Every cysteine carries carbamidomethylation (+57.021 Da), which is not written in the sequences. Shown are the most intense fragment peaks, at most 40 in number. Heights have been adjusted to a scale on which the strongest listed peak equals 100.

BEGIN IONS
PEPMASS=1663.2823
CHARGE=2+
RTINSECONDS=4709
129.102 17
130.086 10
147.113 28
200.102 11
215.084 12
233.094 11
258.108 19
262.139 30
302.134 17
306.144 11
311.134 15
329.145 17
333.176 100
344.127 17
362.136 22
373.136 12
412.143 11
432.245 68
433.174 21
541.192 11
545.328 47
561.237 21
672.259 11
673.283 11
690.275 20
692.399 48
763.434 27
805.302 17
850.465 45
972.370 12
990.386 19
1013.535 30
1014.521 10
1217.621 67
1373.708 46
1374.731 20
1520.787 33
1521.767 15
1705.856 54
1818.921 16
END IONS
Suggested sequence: MTEAQEDGQSTSELIGQFGVGFYSAFLVADK, high, 99%
Mods: none
Calculated mass: 3324.5496 Da
Precursor mass error: +0.1 ppm
Explained intensity: 91%
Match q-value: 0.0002
Protein match: Endoplasmin (HSP90B1, P14625)
Position in protein: 178-208
Taxon: Homo sapiens
Stretches of unproven order: M1-T2, G8-Q9, S10-I15, G16-Q17, G19-V20, G21-F22
What each peak is:
147.113  y1
262.139  y2
333.176  y3
432.245  y4
545.328  y5
692.399  y6
763.434  y7
850.465  y8
1013.535  y9
1217.621  y11
1373.708  y13
1520.787  y14
1705.856  y16
233.094  b2
362.136  b3
433.174  b4
561.237  b5
690.275  b6
805.302  b7
990.386  b9
129.102  y1-18
130.086  y1-17
215.084  b2-18
344.127  b3-18
672.259  b6-18
972.370  b9-18
200.102  internal AQ
258.108  internal QE
302.134  internal TEA
306.144  internal SAF
311.134  internal EAQ-18
329.145  internal EAQ
373.136  internal QED

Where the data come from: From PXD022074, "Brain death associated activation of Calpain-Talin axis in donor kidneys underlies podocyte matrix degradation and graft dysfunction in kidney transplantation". Derived from Homo sapiens. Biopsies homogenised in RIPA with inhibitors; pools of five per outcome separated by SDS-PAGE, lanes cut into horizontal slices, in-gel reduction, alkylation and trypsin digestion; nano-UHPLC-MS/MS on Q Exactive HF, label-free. Sample details: run type: fraction series; material: kidney cortex biopsy, pooled; fraction: gel slice 07. The proteins were cleaved with trypsin. For these measurements the instrument was Q Exactive HF.